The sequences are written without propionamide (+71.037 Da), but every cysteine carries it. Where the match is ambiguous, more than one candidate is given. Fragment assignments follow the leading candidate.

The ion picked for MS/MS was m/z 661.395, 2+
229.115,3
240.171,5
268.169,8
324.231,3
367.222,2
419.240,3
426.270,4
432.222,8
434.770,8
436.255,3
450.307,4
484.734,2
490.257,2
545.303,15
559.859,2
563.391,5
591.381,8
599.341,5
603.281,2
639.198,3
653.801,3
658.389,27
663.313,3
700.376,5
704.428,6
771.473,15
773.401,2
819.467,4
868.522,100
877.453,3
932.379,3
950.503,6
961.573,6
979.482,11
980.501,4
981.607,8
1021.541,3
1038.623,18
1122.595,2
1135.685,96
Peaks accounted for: internal-LPL at 324.23 | y4 at 432.22 | y8(2+) at 434.77 | b5-18 at 436.26 | y5 at 545.30 | y6 at 658.39 | y7 at 771.47 | y8 at 868.52 | y9 at 981.61 | y10 at 1038.62 | y11 at 1135.69
Assignment: SVPGLPLLLAADR
P(correct): 99%
Mods: none | Calculated mass: 1320.7765 Da | Bonds covered: 8 of 12 | Protein: Tripartite motif-containing protein 46 (TRIM46, Q7Z4K8) | Location: 557-569 | Species: Homo sapiens | Observed mass: 1320.775 Da | Residues whose order the peaks leave open: S1-V2, A10-R13

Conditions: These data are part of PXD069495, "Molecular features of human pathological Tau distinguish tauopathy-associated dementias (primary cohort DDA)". The analysed material came from Homo sapiens. Recorded for this sample: material: cerebral cortex; clinical group: chronic traumatic encephalopathy; extract: sarkosyl-insoluble fraction. Protease for the digest: trypsin. The experiment used timsTOF Pro as its mass spectrometer.